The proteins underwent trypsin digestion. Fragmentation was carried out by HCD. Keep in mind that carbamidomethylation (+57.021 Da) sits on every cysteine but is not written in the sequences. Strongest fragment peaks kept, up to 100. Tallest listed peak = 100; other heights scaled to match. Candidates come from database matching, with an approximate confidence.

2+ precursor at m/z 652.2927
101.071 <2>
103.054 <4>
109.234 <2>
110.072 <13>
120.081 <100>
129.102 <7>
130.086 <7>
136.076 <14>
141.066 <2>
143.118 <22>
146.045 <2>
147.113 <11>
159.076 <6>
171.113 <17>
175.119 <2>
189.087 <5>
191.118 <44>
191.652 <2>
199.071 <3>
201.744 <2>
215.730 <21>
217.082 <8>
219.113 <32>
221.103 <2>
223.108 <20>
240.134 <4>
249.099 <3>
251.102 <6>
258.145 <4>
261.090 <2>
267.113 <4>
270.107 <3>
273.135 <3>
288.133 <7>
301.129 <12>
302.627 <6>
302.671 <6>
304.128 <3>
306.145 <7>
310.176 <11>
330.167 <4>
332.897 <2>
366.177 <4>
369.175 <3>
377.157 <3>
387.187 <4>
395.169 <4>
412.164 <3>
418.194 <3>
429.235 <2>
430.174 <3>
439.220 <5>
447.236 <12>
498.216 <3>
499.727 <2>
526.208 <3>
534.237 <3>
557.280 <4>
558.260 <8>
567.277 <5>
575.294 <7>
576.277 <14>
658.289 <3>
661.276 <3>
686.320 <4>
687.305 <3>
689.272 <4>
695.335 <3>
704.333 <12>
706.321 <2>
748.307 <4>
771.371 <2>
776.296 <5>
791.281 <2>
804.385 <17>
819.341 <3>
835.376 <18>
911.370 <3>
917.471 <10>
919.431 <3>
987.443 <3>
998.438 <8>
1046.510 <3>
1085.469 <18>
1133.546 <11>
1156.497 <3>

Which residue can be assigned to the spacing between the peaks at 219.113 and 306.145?
The separation is 87.032, consistent with serine (S) at residue mass 87.032.

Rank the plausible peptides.
FASYMEQHYK
ID confidence: 99%

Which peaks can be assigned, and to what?
101.07: immonium Q; 110.07: immonium H; 120.08: immonium F; 129.10: y1-H2O; 130.09: y1-NH3; 136.08: immonium Y; 141.07: int(AS-H2O); 147.11: y1; 159.08: int(AS); 191.12: a2; 219.11: b2; 223.11: int(SY-CO); 251.10: int(SY); 261.09: int(ME); 273.14: int(HY-CO); 288.13: b3-H2O; 301.13: int(HY); 306.15: b3; 310.18: y2; 377.16: int(EQH-H2O); 395.17: int(EQH); 418.19: y6^2+; 447.24: y3; 499.73: y7^2+; 526.21: int(MEQH); 534.24: y8-H2O^2+; 557.28: y4-H2O; 575.29: y4; 686.32: y5-H2O; 687.31: y5-NH3; 704.33: y5; 835.38: y6; 998.44: y7; 1085.47: y8; 1156.50: y9
Probably co-isolated: VASEIVEHYEK (2+), giving 171.11: b2; 258.15: b3; 387.19: b4; 439.22: y3; 576.28: y4; 804.39: y6; 917.47: y7; 1046.51: y8; 1133.55: y9